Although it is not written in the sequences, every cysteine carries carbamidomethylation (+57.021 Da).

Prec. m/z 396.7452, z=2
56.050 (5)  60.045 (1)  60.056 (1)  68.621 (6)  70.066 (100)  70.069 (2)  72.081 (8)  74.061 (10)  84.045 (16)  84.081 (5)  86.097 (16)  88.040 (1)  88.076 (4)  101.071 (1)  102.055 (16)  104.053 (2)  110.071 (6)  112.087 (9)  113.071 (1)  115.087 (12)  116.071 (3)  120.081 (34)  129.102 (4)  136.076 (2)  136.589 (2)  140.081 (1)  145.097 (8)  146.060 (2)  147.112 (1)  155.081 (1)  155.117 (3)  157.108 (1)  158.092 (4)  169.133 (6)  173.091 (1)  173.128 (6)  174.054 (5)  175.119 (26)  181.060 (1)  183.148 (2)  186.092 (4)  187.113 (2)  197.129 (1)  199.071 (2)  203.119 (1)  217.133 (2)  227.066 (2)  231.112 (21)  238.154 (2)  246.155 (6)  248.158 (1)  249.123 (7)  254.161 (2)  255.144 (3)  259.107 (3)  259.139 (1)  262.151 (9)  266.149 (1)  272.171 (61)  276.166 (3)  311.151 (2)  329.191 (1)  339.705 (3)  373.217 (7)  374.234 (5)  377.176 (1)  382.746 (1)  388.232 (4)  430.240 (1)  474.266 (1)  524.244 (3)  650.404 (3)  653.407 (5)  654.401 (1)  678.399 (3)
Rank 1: RPLPGPR
Estimated confidence: good, 85%
Mods: none | Formula: C35H61N13O8 | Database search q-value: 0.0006 | Source protein: Katanin p60 ATPase-containing subunit A1 (Katna1, Q9WV86) | Protein positions: 107-113 | Order taken from the database: R1-P2, L3-P4
Peak identities:
mz,ion
70.066,immonium P
272.171,y2+
175.119,y1+
86.097,immonium L/I
112.087,immonium R-NH3
388.232,p-NH3++
158.092,y1-NH3+
255.144,y2-NH3+
254.161,b2+
329.191,y3+
157.108,y1-H2O+
155.081,internal PG

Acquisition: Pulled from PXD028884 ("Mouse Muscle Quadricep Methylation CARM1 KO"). Biological source: Mus musculus. The study asks how loss of the arginine methyltransferase CARM1 in skeletal muscle changes the protein arginine methylome. Quadriceps muscle from mice with a muscle-specific CARM1 knockout and from controls was digested, and methyl peptides were enriched by high pH strong cation exchange and by immunoaffinity purification for monomethyl, asymmetric dimethyl and symmetric dimethyl arginine. Experimental condition: material: quadriceps muscle; genotype: CARM1 muscle knockout; extract: monomethyl arginine immunoaffinity enrichment. Enzyme used for proteolysis: trypsin. Fragmentation was carried out by HCD, with Q Exactive HF as the instrument.